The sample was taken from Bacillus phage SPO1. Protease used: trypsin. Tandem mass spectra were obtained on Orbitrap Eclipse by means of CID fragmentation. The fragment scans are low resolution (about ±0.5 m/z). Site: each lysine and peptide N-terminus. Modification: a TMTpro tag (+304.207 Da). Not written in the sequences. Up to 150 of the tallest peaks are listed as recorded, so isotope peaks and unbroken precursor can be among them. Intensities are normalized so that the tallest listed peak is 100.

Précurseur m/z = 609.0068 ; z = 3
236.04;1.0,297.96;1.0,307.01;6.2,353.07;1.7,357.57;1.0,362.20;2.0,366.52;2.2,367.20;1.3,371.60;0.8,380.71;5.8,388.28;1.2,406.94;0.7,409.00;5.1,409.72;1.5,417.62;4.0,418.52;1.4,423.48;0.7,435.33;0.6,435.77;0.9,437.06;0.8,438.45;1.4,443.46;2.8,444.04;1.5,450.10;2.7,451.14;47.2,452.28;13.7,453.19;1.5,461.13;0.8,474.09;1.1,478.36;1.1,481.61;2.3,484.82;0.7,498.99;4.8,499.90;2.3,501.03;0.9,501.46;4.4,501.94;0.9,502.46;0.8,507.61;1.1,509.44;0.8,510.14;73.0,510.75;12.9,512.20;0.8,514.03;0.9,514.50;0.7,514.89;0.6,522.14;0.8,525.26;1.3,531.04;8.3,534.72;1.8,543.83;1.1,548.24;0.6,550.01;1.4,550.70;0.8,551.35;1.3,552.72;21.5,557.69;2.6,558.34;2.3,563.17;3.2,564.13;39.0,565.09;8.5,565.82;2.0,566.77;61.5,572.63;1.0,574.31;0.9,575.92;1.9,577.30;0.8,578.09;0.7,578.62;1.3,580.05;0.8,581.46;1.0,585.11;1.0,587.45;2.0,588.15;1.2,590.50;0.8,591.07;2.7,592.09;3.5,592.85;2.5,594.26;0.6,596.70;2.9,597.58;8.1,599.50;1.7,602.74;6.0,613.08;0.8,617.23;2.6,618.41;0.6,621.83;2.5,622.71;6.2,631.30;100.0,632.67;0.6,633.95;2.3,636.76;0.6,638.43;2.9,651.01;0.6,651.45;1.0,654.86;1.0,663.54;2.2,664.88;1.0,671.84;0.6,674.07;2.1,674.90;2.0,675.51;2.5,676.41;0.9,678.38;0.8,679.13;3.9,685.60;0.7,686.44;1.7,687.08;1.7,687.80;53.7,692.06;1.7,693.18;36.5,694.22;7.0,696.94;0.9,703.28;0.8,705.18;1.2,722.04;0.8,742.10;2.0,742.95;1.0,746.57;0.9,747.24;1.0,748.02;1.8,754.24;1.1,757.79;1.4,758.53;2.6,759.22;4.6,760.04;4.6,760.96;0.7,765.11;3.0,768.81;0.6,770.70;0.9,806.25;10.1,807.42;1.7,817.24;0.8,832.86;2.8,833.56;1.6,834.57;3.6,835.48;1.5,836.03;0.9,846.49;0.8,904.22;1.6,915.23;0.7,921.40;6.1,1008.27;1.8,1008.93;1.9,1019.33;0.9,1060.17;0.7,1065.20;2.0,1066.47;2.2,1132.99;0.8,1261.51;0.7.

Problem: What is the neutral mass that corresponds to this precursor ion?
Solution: The expression (m/z − 1.00728) × 3 evaluates to 1823.999 Da.

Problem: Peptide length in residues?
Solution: Residues: 11.

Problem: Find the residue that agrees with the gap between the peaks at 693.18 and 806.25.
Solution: The match is leucine or isoleucine (L/I): gap 113.07, residue mass 113.08.

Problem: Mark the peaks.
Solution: 451.14 y1, 564.13 y2, 693.18 y3, 806.25 y4, 921.40 y5, 663.54 y9^2, 498.99 b2, 307.01 b3^2, 760.04 b4, 380.71 b4^2, 409.00 b5^2, 510.14 b7^2, 566.77 b8^2, 631.30 b9^2, 687.80 b10^2, 597.58 y8-H2O^2, 452.28 y1 M+1, 565.09 y2 M+1, 694.22 y3 M+1, 760.96 b4 M+1, 807.42 y4 M+1

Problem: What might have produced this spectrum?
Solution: GHNFGSDIELK (99%)

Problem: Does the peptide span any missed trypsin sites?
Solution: Missed sites: 0.

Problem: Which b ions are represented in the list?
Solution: b2, b3, b4, b5, b7, b8, b9 and b10.

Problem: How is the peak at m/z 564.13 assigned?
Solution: The peak at m/z 564.13 comes from y2, that is, the last 2 residues (LK), charge 1+.